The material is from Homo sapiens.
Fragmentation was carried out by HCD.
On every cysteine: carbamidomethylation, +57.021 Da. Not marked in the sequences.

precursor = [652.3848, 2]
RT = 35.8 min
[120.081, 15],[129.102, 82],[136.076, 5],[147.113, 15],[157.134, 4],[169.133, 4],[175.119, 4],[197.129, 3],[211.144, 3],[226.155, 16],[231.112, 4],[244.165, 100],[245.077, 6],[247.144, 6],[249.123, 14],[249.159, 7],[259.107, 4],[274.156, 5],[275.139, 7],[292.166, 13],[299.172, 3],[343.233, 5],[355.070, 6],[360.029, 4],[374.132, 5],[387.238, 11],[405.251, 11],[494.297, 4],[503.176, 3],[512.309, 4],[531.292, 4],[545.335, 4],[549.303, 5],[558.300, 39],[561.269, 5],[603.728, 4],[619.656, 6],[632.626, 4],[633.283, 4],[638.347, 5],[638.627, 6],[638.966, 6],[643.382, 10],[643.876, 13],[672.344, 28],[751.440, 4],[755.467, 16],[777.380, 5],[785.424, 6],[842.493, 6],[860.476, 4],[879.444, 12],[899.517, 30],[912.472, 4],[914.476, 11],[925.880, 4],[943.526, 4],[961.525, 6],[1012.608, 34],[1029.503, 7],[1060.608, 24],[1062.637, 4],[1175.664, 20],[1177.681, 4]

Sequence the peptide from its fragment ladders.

Precursor m/z 652.3848 at 2+ works out to 1302.755 Da neutral mass.

y series, read from the C-terminus, beginning at water plus a proton (19.018):
y1 147.113: +128.095 = K
y2 244.165: +97.052 = P
y3 343.233: +99.068 = V
y5 545.335: +202.102 = maybe T + T
y7 755.467: +210.132 = a gap, perhaps L/I + P
y8 842.493: +87.026 = S
y9 899.517: +57.024 = G
y10 1012.608: +113.091 = L/I
y11 1175.664: +163.056 = Y
Interval from the last y ion to the full peptide (MH+): 128.10 = K

b ladder from the N-terminus, baseline proton = 1.007:
b2 292.166: +291.159 = a gap, perhaps K + Y
b3 405.251: +113.085 = L/I
b5 549.303: +144.052 = a gap, perhaps G + S
b 860.476: +311.173 = residues not identified by this step
b 961.525: +101.049 = T
b 1060.608: +99.083 = V
From: last b ion; to: whole peptide (MH+ - H2O); difference: 225.14 = a gap, perhaps K + P

b 860.476 plus y 545.335 differs from the neutral mass plus two protons by 101.04 = T

The steps fix KYLGS[210.132 Da]TTVPK, where a mass stands for residues that they leave open. I and L are not distinguished.

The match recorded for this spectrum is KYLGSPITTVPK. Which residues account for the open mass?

- PI: calculated 210.137, observed 210.132
Calculated mass 1302.755 Da; observed 1302.755 Da.

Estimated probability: 0.99
Annotation:
244.165 y2+
129.102 y1-H2O+
1012.608 y10+
899.517 y9+
1060.608 b10+
1175.664 y11+
755.467 y7+
226.155 y2-H2O+
147.113 y1+
643.876 prec-NH3++
292.166 b2+
387.238 b3-H2O+
405.251 b3+
643.382 prec-H2O++
275.139 b2-NH3+
961.525 b9+
842.493 y8+
549.303 b5+
343.233 y3+
136.076 imm. Y
274.156 b2-H2O+
169.133 int(VP-CO)
512.309 int(PITTV)
943.526 b9-H2O+
860.476 b8+
545.335 y5+
531.292 b5-H2O+
211.144 int(PI)
197.129 int(VP)